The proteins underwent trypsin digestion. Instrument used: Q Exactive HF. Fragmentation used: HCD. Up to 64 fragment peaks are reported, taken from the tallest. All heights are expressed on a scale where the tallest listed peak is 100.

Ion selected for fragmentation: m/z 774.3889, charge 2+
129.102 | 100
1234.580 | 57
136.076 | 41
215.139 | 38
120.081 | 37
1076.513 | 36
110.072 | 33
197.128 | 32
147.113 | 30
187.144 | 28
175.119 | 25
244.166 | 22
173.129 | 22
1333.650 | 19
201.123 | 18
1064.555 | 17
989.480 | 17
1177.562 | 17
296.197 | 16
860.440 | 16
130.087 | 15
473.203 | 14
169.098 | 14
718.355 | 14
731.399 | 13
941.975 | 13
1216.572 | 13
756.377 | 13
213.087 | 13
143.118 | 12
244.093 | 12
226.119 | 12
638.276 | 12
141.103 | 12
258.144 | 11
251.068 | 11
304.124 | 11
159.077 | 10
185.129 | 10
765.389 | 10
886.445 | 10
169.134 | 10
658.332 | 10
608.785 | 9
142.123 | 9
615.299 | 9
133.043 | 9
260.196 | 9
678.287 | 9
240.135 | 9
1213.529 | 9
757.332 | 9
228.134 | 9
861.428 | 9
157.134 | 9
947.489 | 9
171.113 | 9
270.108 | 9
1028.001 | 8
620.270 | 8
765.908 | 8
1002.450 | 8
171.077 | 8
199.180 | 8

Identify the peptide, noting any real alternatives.
ITVGTSEENDELLK [strong, 90%]

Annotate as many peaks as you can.
129.102 → y1-H2O
130.087 → y1-NH3
147.113 → y1
187.144 → a2
197.128 → b2-H2O
215.139 → b2
240.135 → int TVG-H2O
258.144 → int TVG
260.196 → y2
296.197 → b3-H2O
608.785 → y11-H2O²⁺
731.399 → y6
765.389 → p-H2O²⁺
860.440 → y7
989.480 → y8
1076.513 → y9
1177.562 → y10
1216.572 → y11-H2O
1234.580 → y11
1333.650 → y12

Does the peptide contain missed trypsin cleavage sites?
No.

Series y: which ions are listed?
y1, y2, y6, y7, y8, y9, y10, y11 and y12.

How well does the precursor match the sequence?
Since the calculated m/z is 774.3936, the error works out to -6.1 ppm.